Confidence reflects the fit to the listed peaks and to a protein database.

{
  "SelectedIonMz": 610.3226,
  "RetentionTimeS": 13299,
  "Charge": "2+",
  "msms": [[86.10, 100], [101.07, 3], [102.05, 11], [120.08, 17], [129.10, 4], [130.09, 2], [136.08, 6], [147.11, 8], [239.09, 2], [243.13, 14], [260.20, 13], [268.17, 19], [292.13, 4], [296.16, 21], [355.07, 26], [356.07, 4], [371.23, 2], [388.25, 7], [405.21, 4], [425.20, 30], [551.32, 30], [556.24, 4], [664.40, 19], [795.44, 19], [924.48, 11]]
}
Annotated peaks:
ion	m/z
y1	147.11
y2	260.20
y3	388.25
y4	551.32
y5	664.40
y6	795.44
y7	924.48
b3	296.16
b4	425.20
b5	556.24
y1-H2O	129.10
y1-NH3	130.09
y3-NH3	371.23
a3	268.17
int(IE)	243.13
int(YQ)	292.13
int(LYQ)	405.21
imm(L/I)	86.10
imm(Q)	101.07
imm(E)	102.05
imm(Y)	136.08
Proposed peptide: (pyro)-QAIEMLYQLK
Confidence: firm
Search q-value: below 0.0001 | Protein match: DNA mismatch repair protein MutS (mutS, Q88ME7) | Taxon: Pseudomonas putida | Neutral mass: 1218.631 Da | Stretches of unproven order: Q1-I3

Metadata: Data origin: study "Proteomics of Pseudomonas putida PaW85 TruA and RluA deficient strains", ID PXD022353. Organism(s): Pseudomonas putida KT2440. The sample: strain: PaW85 (KT2440 isogenic); material: whole cells; genotype: rluA deletion; medium: M9 glucose + casamino acids; time: mid-log phase. The protease used was trypsin. MS/MS acquired on LTQ Orbitrap XL.